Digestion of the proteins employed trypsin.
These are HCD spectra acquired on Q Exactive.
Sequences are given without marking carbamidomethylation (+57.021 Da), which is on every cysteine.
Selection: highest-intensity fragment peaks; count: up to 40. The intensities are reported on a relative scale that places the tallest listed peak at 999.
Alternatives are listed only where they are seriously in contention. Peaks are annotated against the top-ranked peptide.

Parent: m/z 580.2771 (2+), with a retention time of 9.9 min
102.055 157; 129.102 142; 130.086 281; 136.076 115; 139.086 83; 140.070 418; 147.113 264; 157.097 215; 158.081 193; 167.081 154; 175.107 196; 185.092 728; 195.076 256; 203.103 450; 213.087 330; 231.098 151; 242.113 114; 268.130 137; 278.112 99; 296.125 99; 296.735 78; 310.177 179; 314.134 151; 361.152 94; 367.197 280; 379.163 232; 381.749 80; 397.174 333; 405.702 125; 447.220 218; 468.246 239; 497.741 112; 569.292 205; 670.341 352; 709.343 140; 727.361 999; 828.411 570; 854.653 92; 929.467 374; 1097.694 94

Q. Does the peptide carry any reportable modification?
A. No reportable modification.

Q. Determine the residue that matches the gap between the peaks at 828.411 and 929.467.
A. A residue mass of 101.048, that of threonine (T), matches the observed gap of 101.056.

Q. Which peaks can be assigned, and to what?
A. 147.113 y1 +K, 310.177 y2 +Y, 367.197 y3 +G, 468.246 y4 +T, 569.292 y5 +T, 670.341 y6 +T, 727.361 y7 +G, 828.411 y8 +T, 929.467 y9 +T, 231.098 b2 +ET, 129.102 y1-18, 130.086 y1-17, 405.702 y8-18(2+), 213.087 b2-18, 314.134 b3-18, 102.055 a1, 203.103 a2, 136.076 immonium Y

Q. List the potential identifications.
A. ETTTGTTTGYK, high

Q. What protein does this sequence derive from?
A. Complement component C7 (CO7, B5X0R1), residues 218 to 228.

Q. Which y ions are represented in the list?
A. y1, y2, y3, y4, y5, y6, y7, y8 and y9.